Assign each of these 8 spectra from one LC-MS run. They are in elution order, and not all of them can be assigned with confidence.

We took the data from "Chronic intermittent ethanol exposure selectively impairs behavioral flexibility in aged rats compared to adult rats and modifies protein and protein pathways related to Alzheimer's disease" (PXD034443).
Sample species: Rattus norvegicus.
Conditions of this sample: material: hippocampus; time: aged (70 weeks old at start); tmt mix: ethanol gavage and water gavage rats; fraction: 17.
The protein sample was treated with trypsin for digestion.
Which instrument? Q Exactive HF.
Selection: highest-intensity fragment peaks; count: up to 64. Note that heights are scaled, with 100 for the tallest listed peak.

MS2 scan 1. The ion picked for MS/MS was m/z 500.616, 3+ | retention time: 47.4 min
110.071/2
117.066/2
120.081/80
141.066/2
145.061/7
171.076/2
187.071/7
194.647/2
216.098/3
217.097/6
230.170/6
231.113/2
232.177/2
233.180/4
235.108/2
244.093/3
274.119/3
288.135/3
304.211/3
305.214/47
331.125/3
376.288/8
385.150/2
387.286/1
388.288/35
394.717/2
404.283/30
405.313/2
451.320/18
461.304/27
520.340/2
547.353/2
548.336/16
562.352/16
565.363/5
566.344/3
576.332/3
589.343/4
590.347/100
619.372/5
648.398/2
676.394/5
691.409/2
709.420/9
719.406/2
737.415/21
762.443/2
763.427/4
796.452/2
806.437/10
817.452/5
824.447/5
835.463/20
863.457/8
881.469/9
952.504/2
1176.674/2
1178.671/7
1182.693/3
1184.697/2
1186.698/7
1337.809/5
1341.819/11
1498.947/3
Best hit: [+304.2071]-VGEFSGAN[-17.0265]K[+304.2071] - 0.70 / anything else - 0.30
Fragment assignments: 451.320 is y1; 548.336 is y2; 619.372 is y3; 676.394 is y4; 763.427 is y5; 404.283 is b1; 461.304 is b2; 590.347 is b3; 737.415 is b4; 824.447 is b5; 881.469 is b6; 952.504 is b7; 719.406 is b4-H2O; 806.437 is b5-H2O; 863.457 is b6-H2O; 376.288 is a1; 562.352 is a3; 709.420 is a4; 796.452 is a5; 117.066 is internal-SG-CO; 145.061 is internal-SG; 187.071 is internal-GE; 216.098 is internal-SGA; 217.097 is internal-FS-H2O; 235.108 is internal-FS; 120.081 is imm F; 305.214 is whole tag

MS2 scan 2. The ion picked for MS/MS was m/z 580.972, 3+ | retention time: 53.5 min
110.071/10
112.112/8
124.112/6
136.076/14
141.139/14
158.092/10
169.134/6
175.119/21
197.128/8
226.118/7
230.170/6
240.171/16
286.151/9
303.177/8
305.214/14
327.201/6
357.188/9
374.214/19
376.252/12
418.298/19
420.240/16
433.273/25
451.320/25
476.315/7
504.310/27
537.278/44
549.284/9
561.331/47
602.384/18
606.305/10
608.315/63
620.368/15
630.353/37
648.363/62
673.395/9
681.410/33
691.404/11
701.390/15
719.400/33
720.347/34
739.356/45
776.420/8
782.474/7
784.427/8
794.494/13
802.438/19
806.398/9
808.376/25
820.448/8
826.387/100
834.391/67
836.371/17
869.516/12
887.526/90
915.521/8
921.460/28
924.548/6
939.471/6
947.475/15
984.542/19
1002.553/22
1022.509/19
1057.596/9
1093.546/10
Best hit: [+304.2071]-AGAGSAT[-18.0106]LSMAYAGAR - 0.85 / anything else - 0.15
Chemical formula: C68[13C]7H122N20[15N]2O23S | Share of listed intensity explained: 69% | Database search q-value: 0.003
Fragment assignments: 175.119 is y1; 303.177 is y3; 374.214 is y4; 537.278 is y5; 608.315 is y6; 739.356 is y7; 826.387 is y8; 939.471 is y9; 1022.509 is y10; 1093.546 is y11; 376.252 is b1; 433.273 is b2; 504.310 is b3; 561.331 is b4; 648.363 is b5; 719.400 is b6; 802.438 is b7; 915.521 is b8; 1002.553 is b9; 158.092 is y1-NH3; 286.151 is y3-NH3; 357.188 is y4-NH3; 808.376 is y8-H2O; 921.460 is y9-H2O; 630.353 is b5-H2O; 701.390 is b6-H2O; 784.427 is b7-H2O; 984.542 is b9-H2O; 476.315 is a3; 620.368 is a5; 691.404 is a6; 887.526 is a8; 169.134 is internal-T[-18.0106]L-CO; 197.128 is internal-T[-18.0106]L; 136.076 is imm Y; 305.214 is whole tag

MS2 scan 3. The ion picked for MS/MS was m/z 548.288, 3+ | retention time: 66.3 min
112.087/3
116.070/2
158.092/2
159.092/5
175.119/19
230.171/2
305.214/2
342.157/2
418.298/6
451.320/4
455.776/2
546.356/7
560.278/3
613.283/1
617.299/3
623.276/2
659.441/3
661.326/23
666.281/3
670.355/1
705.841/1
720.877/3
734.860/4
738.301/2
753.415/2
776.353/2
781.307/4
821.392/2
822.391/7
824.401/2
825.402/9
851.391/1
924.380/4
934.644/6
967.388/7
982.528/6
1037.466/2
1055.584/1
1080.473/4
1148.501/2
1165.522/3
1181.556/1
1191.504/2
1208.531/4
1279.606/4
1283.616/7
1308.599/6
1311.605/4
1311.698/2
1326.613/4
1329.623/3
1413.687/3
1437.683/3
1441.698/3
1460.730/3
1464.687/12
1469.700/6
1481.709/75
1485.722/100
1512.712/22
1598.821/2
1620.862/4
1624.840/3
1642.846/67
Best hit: [+304.2071]-LQIWDTAGQER plus a sodium ion in place of a proton (+21.982 Da), site not determined - 0.75 / [+304.2071]-LQLWDTAGQER + a sodium ion in place of a proton (+21.982 Da) (site open) - 0.15 / anything else - 0.10
Fragment assignments, taking the likeliest candidate: 175.119 is y1; 560.278 is y5; 661.326 is y6; 613.283 is y10++; 418.298 is b1; 546.356 is b2; 659.441 is b3; 982.528 is b5; 158.092 is y1-NH3; 781.307 is y7-NH3; 967.388 is y8-NH3; 1080.473 is y9-NH3; 1208.531 is y10-NH3; 1642.846 is prec; 112.087 is imm R-NH3; 159.092 is imm W; 305.214 is whole tag

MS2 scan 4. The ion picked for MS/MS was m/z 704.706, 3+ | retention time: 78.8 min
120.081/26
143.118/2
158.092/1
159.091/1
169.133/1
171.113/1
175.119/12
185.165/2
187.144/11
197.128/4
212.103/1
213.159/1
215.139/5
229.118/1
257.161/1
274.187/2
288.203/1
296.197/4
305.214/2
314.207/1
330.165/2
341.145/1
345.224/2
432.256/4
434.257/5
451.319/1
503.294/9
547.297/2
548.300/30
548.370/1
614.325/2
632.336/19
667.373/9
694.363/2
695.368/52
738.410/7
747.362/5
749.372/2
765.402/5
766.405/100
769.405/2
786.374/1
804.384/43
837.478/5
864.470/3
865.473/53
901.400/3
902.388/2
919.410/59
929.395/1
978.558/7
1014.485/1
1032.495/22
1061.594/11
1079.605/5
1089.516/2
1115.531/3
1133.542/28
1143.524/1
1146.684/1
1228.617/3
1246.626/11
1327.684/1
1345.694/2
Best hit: [+304.2071]-ENFAVLTIDGDEASAVR selected as M+1 - 0.99
Chemical formula: C85[13C]7H148N22[15N]2O32 | Share of listed intensity explained: 95% | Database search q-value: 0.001
Fragment assignments: 175.119 is y1; 274.187 is y2; 345.224 is y3; 432.256 is y4; 503.294 is y5; 632.336 is y6; 747.362 is y7; 804.384 is y8; 919.410 is y9; 1032.495 is y10; 1133.542 is y11; 1246.626 is y12; 1345.694 is y13; 434.257 is b1; 548.300 is b2; 695.368 is b3; 766.405 is b4; 865.473 is b5; 978.558 is b6; 1079.605 is b7; 158.092 is y1-NH3; 257.161 is y2-NH3; 614.325 is y6-H2O; 786.374 is y8-H2O; 901.400 is y9-H2O; 902.388 is y9-NH3; 1014.485 is y10-H2O; 1115.531 is y11-H2O; 1228.617 is y12-H2O; 1327.684 is y13-H2O; 749.372 is b4-NH3; 1061.594 is b7-H2O; 667.373 is a3; 738.410 is a4; 837.478 is a5; 143.118 is internal-AV-CO; 171.113 is internal-AV; 185.165 is internal-VL-CO; 187.144 is internal-LT-CO; 197.128 is internal-LT-H2O; 213.159 is internal-VL; 215.139 is internal-LT; 229.118 is internal-ID; 296.197 is internal-VLT-H2O; 314.207 is internal-VLT; 330.165 is internal-TID; 120.081 is imm F; 305.214 is whole tag

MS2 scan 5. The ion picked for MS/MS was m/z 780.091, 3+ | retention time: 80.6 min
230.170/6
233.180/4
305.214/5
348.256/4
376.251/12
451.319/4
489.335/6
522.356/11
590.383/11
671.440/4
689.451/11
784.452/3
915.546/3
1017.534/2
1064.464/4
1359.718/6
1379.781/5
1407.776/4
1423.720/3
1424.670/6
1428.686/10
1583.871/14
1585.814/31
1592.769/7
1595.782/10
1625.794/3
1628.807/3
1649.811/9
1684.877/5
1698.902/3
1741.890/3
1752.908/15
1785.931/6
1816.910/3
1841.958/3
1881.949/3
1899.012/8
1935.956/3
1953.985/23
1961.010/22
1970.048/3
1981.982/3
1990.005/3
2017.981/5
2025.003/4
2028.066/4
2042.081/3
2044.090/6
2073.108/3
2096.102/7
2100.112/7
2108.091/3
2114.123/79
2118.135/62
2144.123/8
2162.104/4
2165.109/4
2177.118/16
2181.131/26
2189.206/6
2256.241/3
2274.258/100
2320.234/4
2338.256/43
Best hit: unknown

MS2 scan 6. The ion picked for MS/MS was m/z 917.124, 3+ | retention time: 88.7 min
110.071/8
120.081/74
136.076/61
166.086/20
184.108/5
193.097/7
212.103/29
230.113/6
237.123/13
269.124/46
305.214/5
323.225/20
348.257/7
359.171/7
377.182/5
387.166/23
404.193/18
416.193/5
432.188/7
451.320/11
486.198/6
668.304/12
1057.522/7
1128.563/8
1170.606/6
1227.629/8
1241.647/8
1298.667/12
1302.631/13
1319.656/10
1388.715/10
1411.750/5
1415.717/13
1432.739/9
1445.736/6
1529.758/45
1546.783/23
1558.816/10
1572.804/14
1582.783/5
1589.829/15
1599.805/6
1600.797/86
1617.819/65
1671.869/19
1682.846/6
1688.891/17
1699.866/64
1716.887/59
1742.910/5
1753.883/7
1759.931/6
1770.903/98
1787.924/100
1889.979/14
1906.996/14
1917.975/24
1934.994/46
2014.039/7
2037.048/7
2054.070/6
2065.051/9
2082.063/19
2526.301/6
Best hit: [+304.2071]-QTFIGHESDINAVAFFPNGYAF - 0.90
Chemical formula: C123[13C]7H182N28[15N]2O36 | Share of listed intensity explained: 79% | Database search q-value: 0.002
Fragment assignments: 166.086 is y1; 237.123 is y2; 668.304 is y6; 1319.656 is b9; 1432.739 is b10; 1546.783 is b11; 1617.819 is b12; 1716.887 is b13; 1787.924 is b14; 1934.994 is b15; 2082.063 is b16; 1302.631 is b9-NH3; 1415.717 is b10-NH3; 1529.758 is b11-NH3; 1599.805 is b12-H2O; 1600.797 is b12-NH3; 1699.866 is b13-NH3; 1770.903 is b14-NH3; 1917.975 is b15-NH3; 2065.051 is b16-NH3; 1589.829 is a12; 1688.891 is a13; 1759.931 is a14; 1906.996 is a15; 2054.070 is a16; 184.108 is internal-PN-CO; 212.103 is internal-PN; 269.124 is internal-PNG; 359.171 is internal-FPN; 416.193 is internal-FPNG; 432.188 is internal-PNGY; 110.071 is imm H; 120.081 is imm F; 136.076 is imm Y; 305.214 is whole tag

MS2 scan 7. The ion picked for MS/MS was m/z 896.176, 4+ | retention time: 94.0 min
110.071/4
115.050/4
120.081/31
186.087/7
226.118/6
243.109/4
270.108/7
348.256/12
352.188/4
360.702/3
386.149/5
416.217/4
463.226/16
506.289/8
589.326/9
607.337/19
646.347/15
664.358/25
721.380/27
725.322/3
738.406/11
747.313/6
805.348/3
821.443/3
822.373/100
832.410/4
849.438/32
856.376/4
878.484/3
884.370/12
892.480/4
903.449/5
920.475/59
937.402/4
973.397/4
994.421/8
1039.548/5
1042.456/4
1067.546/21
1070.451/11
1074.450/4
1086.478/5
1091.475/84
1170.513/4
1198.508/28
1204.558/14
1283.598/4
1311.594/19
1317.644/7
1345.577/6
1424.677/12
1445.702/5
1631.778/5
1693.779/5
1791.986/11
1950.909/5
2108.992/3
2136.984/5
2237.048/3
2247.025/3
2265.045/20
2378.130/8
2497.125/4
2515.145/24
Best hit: [+304.2071]-SNTGGQAFPQC[+57.0215]VFDHWQILPGDPFDNSSR - 0.99
Chemical formula: C152[13C]7H230N42[15N]2O49S | Share of listed intensity explained: 79% | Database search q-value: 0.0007
Fragment assignments: 463.226 is y4; 725.322 is y6; 822.373 is y7; 937.402 is y8; 994.421 is y9; 1091.475 is y10; 1204.558 is y11; 1317.644 is y12; 1445.702 is y13; 1631.778 is y14; 2515.145 is y21; 506.289 is b2; 607.337 is b3; 664.358 is b4; 721.380 is b5; 849.438 is b6; 920.475 is b7; 1067.546 is b8; 1950.909 is b15; 2136.984 is b16; 2265.045 is b17; 2378.130 is b18; 805.348 is y7-NH3; 1074.450 is y10-NH3; 2497.125 is y21-H2O; 589.326 is b3-H2O; 646.347 is b4-H2O; 832.410 is b6-NH3; 903.449 is b7-NH3; 2247.025 is b17-H2O; 821.443 is a6; 892.480 is a7; 1039.548 is a8; 2108.992 is a16; 2237.048 is a17; 115.050 is internal-GG; 186.087 is internal-GQ; 226.118 is internal-PQ; 243.109 is internal-GGQ; 270.108 is internal-PGD; 386.149 is internal-PQC[+57.0215]; 747.313 is internal-PQC[+57.0215]VFD; 110.071 is imm H; 120.081 is imm F

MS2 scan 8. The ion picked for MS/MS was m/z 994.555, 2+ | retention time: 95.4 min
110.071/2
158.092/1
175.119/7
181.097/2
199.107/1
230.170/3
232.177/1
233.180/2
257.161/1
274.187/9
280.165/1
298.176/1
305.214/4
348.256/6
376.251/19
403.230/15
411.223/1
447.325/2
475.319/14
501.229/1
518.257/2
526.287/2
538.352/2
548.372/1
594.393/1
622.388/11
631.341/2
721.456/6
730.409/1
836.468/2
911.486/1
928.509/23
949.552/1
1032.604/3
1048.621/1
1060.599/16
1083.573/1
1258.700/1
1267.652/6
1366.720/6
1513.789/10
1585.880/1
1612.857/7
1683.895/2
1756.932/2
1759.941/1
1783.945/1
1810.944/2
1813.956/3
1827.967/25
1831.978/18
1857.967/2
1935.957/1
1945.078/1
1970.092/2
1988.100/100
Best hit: [+304.2071]-AVFVDLE[-18.0106]PTVIDEVR - 0.80 / [+304.2071]-AVFVD[-18.0106]LEPTVIDEVR - 0.10
Fragment assignments, taking the likeliest candidate: 175.119 is y1; 274.187 is y2; 403.230 is y3; 518.257 is y4; 631.341 is y5; 730.409 is y6; 928.509 is y8; 1267.652 is y11; 1366.720 is y12; 1513.789 is y13; 1612.857 is y14; 376.251 is b1; 475.319 is b2; 622.388 is b3; 721.456 is b4; 1060.599 is b7; 1258.700 is b9; 1585.880 is b12; 158.092 is y1-NH3; 257.161 is y2-NH3; 501.229 is y4-NH3; 911.486 is y8-NH3; 348.256 is a1; 447.325 is a2; 594.393 is a3; 1032.604 is a7; 1988.100 is prec; 181.097 is internal-PT-H2O; 199.107 is internal-PT; 280.165 is internal-PTV-H2O; 298.176 is internal-PTV; 526.287 is internal-PTVID; 305.214 is whole tag